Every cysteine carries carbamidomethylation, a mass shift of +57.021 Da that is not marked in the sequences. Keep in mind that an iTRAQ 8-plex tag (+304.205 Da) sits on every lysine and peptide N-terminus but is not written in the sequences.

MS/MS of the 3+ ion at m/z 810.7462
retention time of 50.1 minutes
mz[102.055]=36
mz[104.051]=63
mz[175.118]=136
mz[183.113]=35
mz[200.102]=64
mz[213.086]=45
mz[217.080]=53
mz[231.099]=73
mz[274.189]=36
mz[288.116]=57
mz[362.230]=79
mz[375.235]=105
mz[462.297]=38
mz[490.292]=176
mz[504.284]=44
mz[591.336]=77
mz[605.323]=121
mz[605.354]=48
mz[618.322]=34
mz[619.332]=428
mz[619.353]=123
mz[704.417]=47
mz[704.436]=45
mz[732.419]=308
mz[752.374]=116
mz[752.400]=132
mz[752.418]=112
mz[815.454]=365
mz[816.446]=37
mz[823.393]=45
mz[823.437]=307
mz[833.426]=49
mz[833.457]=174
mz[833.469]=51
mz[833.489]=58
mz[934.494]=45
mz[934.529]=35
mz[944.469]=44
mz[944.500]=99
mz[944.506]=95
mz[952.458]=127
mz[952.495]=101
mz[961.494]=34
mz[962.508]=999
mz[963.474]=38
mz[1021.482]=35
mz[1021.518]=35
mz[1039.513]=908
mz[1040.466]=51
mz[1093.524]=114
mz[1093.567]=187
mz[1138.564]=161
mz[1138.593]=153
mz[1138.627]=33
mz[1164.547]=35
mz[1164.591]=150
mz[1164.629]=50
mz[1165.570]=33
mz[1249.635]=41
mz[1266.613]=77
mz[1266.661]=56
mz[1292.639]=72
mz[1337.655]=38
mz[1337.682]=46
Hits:
1) GQELTEMAQVSEAFTETVR	99%
PTMs: only the fixed ones
Molecular formula: C96[13C]7H168N27[15N]O37S
Bond coverage: 18 of 18
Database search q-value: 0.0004
Species: Felis catus
Measured neutral mass: 2429.217 Da
Stretches of unproven order: none
Peak annotations:
| m/z | ion |
|---|---|
| 102.055 | imm. E |
| 104.051 | imm. M |
| 175.118 | y1+ |
| 200.102 | int. AQ |
| 213.086 | int. TE-H2O |
| 217.080 | int. SE |
| 231.099 | int. TE |
| 274.189 | y2+ |
| 288.116 | int. SEA |
| 362.230 | b1+ |
| 375.235 | y3+ |
| 462.297 | a2+ |
| 490.292 | b2+ |
| 504.284 | y4+ |
| 591.336 | a3+ |
| 605.323 | y5+ |
| 619.332 | b3+ |
| 732.419 | b4+ |
| 752.400 | y6+ |
| 815.454 | b5-H2O+ |
| 816.446 | b5-NH3+ |
| 823.437 | y7+ |
| 833.469 | b5+ |
| 944.500 | b6-H2O+ |
| 952.458 | y8+ |
| 962.508 | b6+ |
| 1021.482 | y9-H2O+ |
| 1039.513 | y9+ |
| 1093.567 | b7+ |
| 1138.564 | y10+ |
| 1164.591 | b8+ |
| 1266.613 | y11+ |
| 1292.639 | b9+ |
| 1337.682 | y12+ |

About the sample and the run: Species of origin: Felis catus. Sample conditions: time: 7 days post-infection. Proteolysis was carried out with trypsin. Mass spectrometer used: TripleTOF 5600.